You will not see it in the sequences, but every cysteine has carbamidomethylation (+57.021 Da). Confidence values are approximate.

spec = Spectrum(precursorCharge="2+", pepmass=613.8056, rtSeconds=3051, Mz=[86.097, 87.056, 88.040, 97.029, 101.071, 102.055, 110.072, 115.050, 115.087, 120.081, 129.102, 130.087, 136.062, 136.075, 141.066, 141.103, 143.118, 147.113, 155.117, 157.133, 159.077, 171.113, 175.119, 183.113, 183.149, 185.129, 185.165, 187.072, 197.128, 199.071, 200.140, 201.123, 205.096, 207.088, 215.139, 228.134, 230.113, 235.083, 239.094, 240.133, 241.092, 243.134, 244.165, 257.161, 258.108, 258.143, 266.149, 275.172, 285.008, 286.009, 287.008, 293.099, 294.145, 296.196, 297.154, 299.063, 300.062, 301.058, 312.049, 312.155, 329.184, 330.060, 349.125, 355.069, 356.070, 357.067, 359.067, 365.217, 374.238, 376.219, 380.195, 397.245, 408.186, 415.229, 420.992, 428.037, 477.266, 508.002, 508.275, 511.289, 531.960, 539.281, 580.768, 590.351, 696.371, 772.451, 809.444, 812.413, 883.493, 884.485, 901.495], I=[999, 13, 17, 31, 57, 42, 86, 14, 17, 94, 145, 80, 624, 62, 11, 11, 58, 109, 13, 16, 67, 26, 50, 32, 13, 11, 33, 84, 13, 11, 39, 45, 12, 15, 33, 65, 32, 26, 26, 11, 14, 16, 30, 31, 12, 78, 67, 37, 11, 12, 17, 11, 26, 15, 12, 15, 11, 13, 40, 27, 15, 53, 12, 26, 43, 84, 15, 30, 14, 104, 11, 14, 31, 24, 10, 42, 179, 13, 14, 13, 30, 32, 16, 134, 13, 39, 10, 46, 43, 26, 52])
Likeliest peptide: GGIES[Phospho]IITTQK
Probability: 0.99
Elemental formula: C49H88N13O21P | Precursor error: +0.9 ppm | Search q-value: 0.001 | Species: Klebsiella pneumoniae | Precursor neutral mass: 1225.597 Da
Peak labels: 86.097 immonium L/I, 87.056 a2+, 101.071 immonium Q, 102.055 immonium E, 115.050 b2+, 129.102 y1-H2O+, 130.087 y1-NH3+, 143.118 internal GI-CO, 147.113 y1+, 171.113 internal GI, 197.128 internal IT-H2O, 200.140 a3+, 215.139 internal IT, 228.134 b3+, 230.113 internal TQ, 243.134 internal IE, 257.161 y2-H2O+, 258.143 y2-NH3+, 275.172 y2+, 376.219 y3+, 477.266 y4+, 539.281 b6-H3PO4+, 590.351 y5+, 772.451 y7-H3PO4+, 901.495 y8-H3PO4+

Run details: In terms of species, the sample is from Klebsiella pneumoniae. Sample conditions: extract: phosphopeptide enrichment. The digesting enzyme was trypsin. The data come from TripleTOF 5600.